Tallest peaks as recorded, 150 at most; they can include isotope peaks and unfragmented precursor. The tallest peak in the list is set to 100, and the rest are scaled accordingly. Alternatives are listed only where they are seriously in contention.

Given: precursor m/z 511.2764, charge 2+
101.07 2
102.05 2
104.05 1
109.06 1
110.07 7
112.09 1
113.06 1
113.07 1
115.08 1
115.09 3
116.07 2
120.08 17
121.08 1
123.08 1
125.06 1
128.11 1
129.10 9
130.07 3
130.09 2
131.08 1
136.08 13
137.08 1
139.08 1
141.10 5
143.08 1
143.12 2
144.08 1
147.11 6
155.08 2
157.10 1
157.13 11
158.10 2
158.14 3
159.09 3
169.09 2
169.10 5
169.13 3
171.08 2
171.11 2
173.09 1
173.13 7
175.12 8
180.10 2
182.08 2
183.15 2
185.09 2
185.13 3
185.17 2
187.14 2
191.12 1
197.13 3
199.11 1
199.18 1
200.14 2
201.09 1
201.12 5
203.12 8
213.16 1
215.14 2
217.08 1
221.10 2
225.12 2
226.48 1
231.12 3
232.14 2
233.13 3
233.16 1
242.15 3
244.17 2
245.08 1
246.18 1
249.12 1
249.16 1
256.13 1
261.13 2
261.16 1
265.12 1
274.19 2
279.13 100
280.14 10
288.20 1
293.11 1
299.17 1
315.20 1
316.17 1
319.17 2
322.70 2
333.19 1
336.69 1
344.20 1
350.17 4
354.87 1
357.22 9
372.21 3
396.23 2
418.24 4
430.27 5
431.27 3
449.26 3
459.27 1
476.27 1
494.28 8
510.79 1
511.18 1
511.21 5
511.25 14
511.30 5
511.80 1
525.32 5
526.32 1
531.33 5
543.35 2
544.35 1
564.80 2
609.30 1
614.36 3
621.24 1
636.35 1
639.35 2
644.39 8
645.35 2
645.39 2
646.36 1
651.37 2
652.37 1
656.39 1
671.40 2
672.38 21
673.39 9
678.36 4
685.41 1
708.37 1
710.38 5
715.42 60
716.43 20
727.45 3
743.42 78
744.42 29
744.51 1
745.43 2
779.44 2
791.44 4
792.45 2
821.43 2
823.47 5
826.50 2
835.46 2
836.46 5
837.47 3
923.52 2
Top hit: MVLM[+15.9949]IVSGR, probability 90%
Molecular formula: C43H80N12O12S2 | Precursor error: -7.6 ppm | Backbone bonds with an ion: 7 of 8 | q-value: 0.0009 | Order taken from the database: M1-V2
Matched peaks: y1 (175.12); y2 (232.14); y3 (319.17); y4 (418.24); y5 (531.33); y6 (678.36); y7 (791.44); y7^2 (396.23); b2 (231.12); b3 (344.20); y6-CH4SO (614.36); y7-CH4SO (727.45); a2 (203.12); M immonium (104.05); R-NH3 immonium (112.09); y7+i (792.45)

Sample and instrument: Protease for the digest: trypsin. Instrument: Orbitrap Exploris 480, HCD.